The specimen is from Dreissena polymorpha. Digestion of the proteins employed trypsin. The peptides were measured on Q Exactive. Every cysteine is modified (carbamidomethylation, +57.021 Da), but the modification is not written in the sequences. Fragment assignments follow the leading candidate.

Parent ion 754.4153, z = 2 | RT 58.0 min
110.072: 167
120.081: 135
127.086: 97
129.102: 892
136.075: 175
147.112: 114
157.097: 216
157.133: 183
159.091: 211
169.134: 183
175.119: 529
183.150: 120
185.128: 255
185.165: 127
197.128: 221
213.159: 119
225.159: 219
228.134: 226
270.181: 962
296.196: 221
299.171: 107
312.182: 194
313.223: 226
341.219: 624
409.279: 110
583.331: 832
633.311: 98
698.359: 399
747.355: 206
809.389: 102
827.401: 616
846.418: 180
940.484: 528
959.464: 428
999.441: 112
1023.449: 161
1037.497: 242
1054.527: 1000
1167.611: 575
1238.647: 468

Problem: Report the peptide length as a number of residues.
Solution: Residue count: 14.

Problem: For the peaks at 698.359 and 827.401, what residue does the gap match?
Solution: The step is 129.042; glutamate (E) has residue mass 129.043 and matches it.

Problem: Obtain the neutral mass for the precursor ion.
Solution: First m/z − 1.00728, then × 2: 1506.816 Da.

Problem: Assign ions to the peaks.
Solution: 175.119: y(1) +R; 583.331: y(5); 698.359: y(6) +D; 827.401: y(7) +E; 940.484: y(8) +L; 1054.527: y(9) +N; 1167.611: y(10) +L; 1238.647: y(11) +A; 157.097: b(2) +GV; 270.181: b(3) +I; 341.219: b(4) +A; 809.389: y(7)-18; 1037.497: y(9)-17; 129.102: a(2); 313.223: a(4); 157.133: int IA-28; 185.128: int IA; 185.165: int VI-28; 213.159: int VI; 228.134: int LN; 299.171: int ALN; 110.072: imm H

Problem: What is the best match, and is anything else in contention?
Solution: GVIALNLEDGTIHR (confidence 99%)

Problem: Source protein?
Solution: FAD-dependent oxidoreductase 2 FAD-binding domain-containing protein (DPMN_021445, A0A9D4NIK6), residues 40 to 53.

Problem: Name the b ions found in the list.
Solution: b2, b3 and b4.